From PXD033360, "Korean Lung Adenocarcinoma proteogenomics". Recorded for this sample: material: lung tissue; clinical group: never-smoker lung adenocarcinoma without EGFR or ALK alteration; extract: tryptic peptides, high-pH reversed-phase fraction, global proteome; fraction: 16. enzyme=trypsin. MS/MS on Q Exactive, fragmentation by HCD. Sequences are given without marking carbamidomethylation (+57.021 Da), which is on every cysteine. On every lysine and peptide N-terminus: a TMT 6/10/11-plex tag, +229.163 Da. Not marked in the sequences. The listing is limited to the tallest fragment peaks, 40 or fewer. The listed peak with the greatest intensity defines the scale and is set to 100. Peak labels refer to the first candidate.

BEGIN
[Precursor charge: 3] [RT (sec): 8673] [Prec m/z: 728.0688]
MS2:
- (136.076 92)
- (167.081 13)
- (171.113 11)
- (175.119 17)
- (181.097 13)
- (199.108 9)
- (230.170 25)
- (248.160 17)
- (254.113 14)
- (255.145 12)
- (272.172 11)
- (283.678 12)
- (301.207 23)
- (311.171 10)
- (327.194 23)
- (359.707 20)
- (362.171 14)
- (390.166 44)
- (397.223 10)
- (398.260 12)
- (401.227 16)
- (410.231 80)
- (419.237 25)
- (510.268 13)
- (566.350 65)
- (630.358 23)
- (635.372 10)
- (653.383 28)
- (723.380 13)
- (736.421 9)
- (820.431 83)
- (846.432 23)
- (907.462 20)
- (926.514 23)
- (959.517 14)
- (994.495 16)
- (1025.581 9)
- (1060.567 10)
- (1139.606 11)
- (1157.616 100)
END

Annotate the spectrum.
y1 at 175.119 | y2 at 272.172 | y6 at 630.358 | y8 at 846.432 | y9 at 959.517 | y10 at 1060.567 | y11 at 1157.616 | b1 at 301.207 | b2 at 398.260 | b4 at 566.350 | b5 at 653.383 | b8 at 926.514 | b9 at 1025.581 | y2-NH3 at 255.145 | y11-H2O at 1139.606 | b5-H2O at 635.372 | b6-H2O at 736.421 | int(AV) at 171.113 | int(PT-H2O) at 181.097 | int(PT) at 199.108 | cleaved tag at 230.170

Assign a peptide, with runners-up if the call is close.
APPASTTAVPTLSEGLTSPR (confidence 0.99)

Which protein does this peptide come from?
Mucin-5B (MUC5B, Q9HC84), residues 1642 to 1661.

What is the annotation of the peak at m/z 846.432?
It is y8 at m/z 846.432: the last 8 residues (SEGLTSPR), charge 1+.

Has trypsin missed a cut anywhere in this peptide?
No missed cleavages.

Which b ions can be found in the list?
b1, b2, b4, b5, b8 and b9.